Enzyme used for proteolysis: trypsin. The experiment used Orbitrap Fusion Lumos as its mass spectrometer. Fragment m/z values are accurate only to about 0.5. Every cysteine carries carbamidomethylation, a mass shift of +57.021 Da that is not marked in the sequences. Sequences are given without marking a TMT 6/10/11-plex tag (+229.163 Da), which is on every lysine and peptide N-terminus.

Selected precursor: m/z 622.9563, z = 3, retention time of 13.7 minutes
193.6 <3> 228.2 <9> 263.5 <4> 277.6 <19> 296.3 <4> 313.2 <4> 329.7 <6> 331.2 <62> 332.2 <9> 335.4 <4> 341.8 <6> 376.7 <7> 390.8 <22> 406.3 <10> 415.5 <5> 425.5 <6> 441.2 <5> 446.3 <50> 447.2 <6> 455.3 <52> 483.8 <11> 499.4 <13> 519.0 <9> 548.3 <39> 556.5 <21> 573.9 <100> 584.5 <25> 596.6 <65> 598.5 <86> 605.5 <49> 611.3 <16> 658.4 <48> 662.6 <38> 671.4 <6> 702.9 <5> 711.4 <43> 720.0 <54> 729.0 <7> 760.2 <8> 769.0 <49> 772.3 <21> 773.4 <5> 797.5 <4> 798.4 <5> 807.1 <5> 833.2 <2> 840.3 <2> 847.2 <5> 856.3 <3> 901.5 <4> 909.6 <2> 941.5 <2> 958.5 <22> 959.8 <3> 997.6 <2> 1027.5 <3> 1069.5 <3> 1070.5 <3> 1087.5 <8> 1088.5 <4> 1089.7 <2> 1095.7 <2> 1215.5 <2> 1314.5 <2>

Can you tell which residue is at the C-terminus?
R, that is, arginine.

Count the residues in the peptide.
Peptide length = 14 residues.

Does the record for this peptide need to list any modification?
Modified: yes (phosphorylation on S2).

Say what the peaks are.
b1 2+ 193.6
b2-H3PO4 2+ 228.2
b3-H3PO4 2+ or b2 2+ 277.6
y3-H2O 313.2
y6 2+ 329.7
y3 331.2
b4-H3PO4 2+ 341.8
b4 2+ 390.8
b5-H3PO4 2+ 406.3
y4 446.3
y4 isotope 447.2
b2-H3PO4 or b5 2+ 455.3
b6 2+ 483.8
b7-H3PO4 2+ 499.4
b7 2+ 548.3
b8-H3PO4 2+ 556.5
b8-H2O 2+ 596.6
b8 2+ 605.5
y6 658.4
b10-H3PO4 2+ 662.6
b10 2+ 711.4
b11-H3PO4 2+ 720.0
b11 2+ 769.0
y7 772.3
y7 isotope 773.4
b12 2+ 797.5
y8 901.5
b5 909.6
y9-NH3 941.5
y9 958.5
b7-H3PO4 997.6
y10-H2O 1069.5
y10 1087.5
y10 isotope 1088.5
b7 1095.7
y11 1215.5

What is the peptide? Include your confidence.
RS(ph)VQEGENPDDGVR (99%)

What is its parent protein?
RNA-binding protein 34 (RBM34, P42696), residues 13 to 26.

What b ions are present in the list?
b1, b4, b5, b6, b7, b8, b10, b11 and b12.

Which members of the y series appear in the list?
y3, y4, y6, y7, y8, y9, y10 and y11.